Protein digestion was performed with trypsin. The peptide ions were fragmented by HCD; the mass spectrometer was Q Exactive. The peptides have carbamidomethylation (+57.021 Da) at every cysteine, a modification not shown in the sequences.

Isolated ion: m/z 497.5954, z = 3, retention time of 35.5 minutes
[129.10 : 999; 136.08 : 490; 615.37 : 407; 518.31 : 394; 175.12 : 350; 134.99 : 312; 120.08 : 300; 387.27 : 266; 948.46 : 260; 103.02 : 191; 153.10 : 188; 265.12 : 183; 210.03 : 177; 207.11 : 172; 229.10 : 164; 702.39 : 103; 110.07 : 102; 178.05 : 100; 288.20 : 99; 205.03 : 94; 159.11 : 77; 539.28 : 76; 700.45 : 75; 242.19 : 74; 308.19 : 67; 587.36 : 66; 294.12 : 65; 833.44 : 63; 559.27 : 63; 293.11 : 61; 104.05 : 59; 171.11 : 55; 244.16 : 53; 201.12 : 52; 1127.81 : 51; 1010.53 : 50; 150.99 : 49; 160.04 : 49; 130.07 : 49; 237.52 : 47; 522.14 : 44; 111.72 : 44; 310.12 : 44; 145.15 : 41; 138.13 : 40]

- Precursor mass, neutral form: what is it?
  1489.764 Da, where the mass equals 3 times (m/z − 1.00728).

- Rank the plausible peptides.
  VSDLKDMSPMVLR
Confidence: secure

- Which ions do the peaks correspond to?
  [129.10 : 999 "none"; 136.08 : 490 "none"; 615.37 : 407 "y5"; 518.31 : 394 "y4"; 175.12 : 350 "y1"; 134.99 : 312 "none"; 120.08 : 300 "none"; 387.27 : 266 "y3"; 948.46 : 260 "y8"; 103.02 : 191 "none"; 153.10 : 188 "none"; 265.12 : 183 "none"; 210.03 : 177 "none"; 207.11 : 172 "none"; 229.10 : 164 "none"; 702.39 : 103 "y6"; 110.07 : 102 "none"; 178.05 : 100 "none"; 288.20 : 99 "y2"; 205.03 : 94 "none"; 159.11 : 77 "a2"; 539.28 : 76 "none"; 700.45 : 75 "none"; 242.19 : 74 "none"; 308.19 : 67 "y5²⁺"; 587.36 : 66 "none"; 294.12 : 65 "none"; 833.44 : 63 "y7"; 559.27 : 63 "none"; 293.11 : 61 "none"; 104.05 : 59 "M immonium"; 171.11 : 55 "none"; 244.16 : 53 "none"; 201.12 : 52 "none"; 1127.81 : 51 "none"; 1010.53 : 50 "none"; 150.99 : 49 "none"; 160.04 : 49 "none"; 130.07 : 49 "none"; 237.52 : 47 "none"; 522.14 : 44 "none"; 111.72 : 44 "none"; 310.12 : 44 "none"; 145.15 : 41 "none"; 138.13 : 40 "none"]

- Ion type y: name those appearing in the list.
  y1, y2, y3, y4, y5, y6, y7 and y8.